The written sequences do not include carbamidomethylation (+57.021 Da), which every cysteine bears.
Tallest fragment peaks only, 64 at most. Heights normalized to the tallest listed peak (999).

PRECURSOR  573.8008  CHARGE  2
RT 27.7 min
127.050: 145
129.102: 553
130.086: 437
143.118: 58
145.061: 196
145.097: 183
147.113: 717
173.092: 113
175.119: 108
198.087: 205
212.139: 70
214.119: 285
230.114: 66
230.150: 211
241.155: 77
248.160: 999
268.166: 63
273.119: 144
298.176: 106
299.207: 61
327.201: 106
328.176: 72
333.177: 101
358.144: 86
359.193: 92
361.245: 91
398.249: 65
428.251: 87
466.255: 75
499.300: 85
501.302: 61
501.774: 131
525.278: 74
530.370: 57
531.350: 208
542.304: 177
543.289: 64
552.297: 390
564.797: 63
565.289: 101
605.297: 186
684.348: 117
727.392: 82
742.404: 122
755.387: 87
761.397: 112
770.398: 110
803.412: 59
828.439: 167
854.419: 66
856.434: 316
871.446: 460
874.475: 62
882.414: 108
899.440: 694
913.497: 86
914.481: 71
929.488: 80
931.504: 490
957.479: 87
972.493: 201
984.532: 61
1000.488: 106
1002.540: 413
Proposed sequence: (+43.01)-TAGLRPMETK
P(correct): 99%
Also possible: none found
Molecular formula: C47H83N15O16S
Calculated mass: 1145.5863 Da
Measured neutral mass: 1145.587 Da
Order not shown by the fragments: P6-M7
Fragment annotation: 129.102 -> y1-18; 130.086 -> y1-17; 145.061 -> b1; 147.113 -> y1; 198.087 -> b2-18; 230.150 -> y2-18; 248.160 -> y2; 273.119 -> b3; 358.144 -> internal PME; 359.193 -> y3-18; 398.249 -> internal AGLR; 466.255 -> y8^2+; 501.774 -> y9^2+; 525.278 -> b5-17; 542.304 -> b5; 564.797 -> parent-18^2+; 565.289 -> parent-17^2+; 605.297 -> y5; 742.404 -> a7; 761.397 -> y6; 770.398 -> b7; 871.446 -> a8; 874.475 -> y7; 882.414 -> b8-17; 899.440 -> b8; 913.497 -> y8-18; 914.481 -> y8-17; 931.504 -> y8; 972.493 -> a9; 984.532 -> y9-18; 1000.488 -> b9; 1002.540 -> y9

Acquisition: Sample: Homo sapiens. Sample conditions: clinical group: histologically normal; time: adult; material: CD4+ T cells; extract: basic reversed-phase peptide fractionation; method: basic reversed-phase fractionation, LTQ Orbitrap Elite; fraction: 19. Proteins were digested with trypsin. Precursors were fragmented using HCD.